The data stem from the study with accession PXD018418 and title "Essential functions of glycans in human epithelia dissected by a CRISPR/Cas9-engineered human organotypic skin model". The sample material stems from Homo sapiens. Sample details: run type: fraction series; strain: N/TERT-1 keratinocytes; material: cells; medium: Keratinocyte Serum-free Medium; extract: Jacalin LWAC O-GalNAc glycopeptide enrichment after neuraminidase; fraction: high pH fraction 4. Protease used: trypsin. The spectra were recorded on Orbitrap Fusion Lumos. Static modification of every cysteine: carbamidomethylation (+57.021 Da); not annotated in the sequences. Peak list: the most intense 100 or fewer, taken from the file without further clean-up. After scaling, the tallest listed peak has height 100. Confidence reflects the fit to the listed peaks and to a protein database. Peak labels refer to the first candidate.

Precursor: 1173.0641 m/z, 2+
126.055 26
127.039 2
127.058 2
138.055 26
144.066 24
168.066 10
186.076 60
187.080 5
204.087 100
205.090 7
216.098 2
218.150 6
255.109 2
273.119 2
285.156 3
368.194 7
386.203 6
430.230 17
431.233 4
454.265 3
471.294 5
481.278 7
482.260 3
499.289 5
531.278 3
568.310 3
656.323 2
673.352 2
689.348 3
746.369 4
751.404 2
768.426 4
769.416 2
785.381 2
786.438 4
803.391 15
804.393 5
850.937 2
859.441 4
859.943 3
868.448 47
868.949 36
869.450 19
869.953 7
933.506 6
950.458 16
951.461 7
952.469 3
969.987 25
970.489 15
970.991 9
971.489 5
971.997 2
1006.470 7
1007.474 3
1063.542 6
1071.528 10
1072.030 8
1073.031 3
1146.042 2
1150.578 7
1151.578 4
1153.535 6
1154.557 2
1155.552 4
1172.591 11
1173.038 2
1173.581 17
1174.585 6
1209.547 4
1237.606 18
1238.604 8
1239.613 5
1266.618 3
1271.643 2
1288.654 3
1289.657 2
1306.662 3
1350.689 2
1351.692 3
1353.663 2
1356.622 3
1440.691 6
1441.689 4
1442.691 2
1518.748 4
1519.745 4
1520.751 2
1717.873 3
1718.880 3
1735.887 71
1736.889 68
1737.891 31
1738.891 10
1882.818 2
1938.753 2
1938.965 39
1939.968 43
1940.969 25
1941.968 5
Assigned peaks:
* 218.15 = y2 +AK
* 430.23 = y4 +PD
* 531.28 = y5 +T
* 689.35 = y7 +GT
* 746.37 = y8 +G
* 803.39 = y9 +G
* 950.46 = y10 +F
* 1063.54 = y11 +L
* 1150.58 = y12 +S
* 1237.61 = y13 +S
* 1350.69 = y14 +I
* 285.16 = b3 +LGN
* 386.20 = b4 +T
* 499.29 = b5 +I
* 673.35 = b7 +SS
* 786.44 = b8 +L
* 933.51 = b9 +F
* 1306.66 = b14
* 1518.75 = b16 +PD
* 785.38 = y9-18
* 368.19 = b4-18
* 481.28 = b5-18
* 482.26 = b5-17
* 568.31 = b6-18
* 656.32 = b7-17
* 768.43 = b8-18
* 769.42 = b8-17
* 1288.65 = b14-18
* 471.29 = a5
* 138.06 = ox HexNAc fragment
* 144.07 = ox HexNAc fragment
* 168.07 = ox HexNAc-2H2O
* 186.08 = ox HexNAc-H2O
* 204.09 = ox HexNAc
* 868.45 = Y0^2
* 969.99 = Y1^2
* 1735.89 = Y0
* 1938.97 = Y1
* 216.10 = NT internal
* 255.11 = GNT-18 internal
* 273.12 = GNT internal
* 187.08 = ox HexNAc-H2O isotope
* 205.09 = ox HexNAc isotope
* 431.23 = y4 isotope
* 804.39 = y9 isotope
* 868.95 = Y0^2 isotope
* 869.45 = Y0^2 2nd isotope
* 869.95 = Y0^2 3rd isotope
* 951.46 = y10 isotope
* 952.47 = y10 2nd isotope
* 970.49 = Y1^2 isotope
* 970.99 = Y1^2 2nd isotope
* 971.49 = Y1^2 3rd isotope
* 1151.58 = y12 isotope
* 1238.60 = y13 isotope
* 1239.61 = y13 2nd isotope
* 1289.66 = b14-18 isotope
* 1519.75 = b16 isotope
* 1520.75 = b16 2nd isotope
* 1736.89 = Y0 isotope
* 1737.89 = Y0 2nd isotope
* 1738.89 = Y0 3rd isotope
* 1939.97 = Y1 isotope
* 1940.97 = Y1 2nd isotope
* 1941.97 = Y1 3rd isotope
Matches:
- LGNTISSLFGGGTTPDAK and O-linked sugar of composition HexNAc3 (+609.238 Da), position not fixed by the fragments: 90%
Measured neutral mass: 2344.114 Da